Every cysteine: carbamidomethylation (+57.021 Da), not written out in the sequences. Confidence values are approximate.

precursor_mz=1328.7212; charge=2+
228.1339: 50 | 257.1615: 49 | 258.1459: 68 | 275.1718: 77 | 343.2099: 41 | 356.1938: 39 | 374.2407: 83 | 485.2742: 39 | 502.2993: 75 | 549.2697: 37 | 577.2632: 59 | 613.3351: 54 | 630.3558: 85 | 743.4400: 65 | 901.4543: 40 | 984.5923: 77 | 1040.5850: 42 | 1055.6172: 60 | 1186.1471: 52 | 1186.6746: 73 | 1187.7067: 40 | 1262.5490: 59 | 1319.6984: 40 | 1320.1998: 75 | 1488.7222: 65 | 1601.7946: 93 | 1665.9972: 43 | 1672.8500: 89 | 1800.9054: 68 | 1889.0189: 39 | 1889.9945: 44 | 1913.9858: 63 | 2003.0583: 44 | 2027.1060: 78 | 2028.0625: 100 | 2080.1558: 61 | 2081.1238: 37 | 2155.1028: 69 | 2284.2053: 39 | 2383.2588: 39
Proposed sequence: VADQYPMADRDLLLAGALLQQVQK
Posterior probability: 90%
Mods: none
Chemical formula: C117H194N32O36S
Intensity explained: 74%
Bond coverage: 13 of 23
Precursor neutral mass: 2655.428 Da
Peaks accounted for:
int QV 228.1339
y2-H2O 257.1615
a3 258.1459
y2 275.1718
int QQV 356.1938
y3 374.2407
y4-NH3 485.2742
y4 502.2993
a5 549.2697
b5 577.2632
y5-NH3 613.3351
y5 630.3558
y6 743.4400
y9 984.5923
y19²⁺ 1040.5850
y10 1055.6172
y21²⁺ 1186.1471
b11 1262.5490
parent-H2O²⁺ 1319.6984
parent-NH3²⁺ 1320.1998
b13 1488.7222
b14 1601.7946
y15 1665.9972
b15 1672.8500
b17 1800.9054
b18 1913.9858
y19 2080.1558
b20 2155.1028

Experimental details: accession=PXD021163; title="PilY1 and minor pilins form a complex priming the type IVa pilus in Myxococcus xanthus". The sample originates from Myxococcus xanthus DK 1622. The protein sample was treated with trypsin for digestion. Measured on Q Exactive.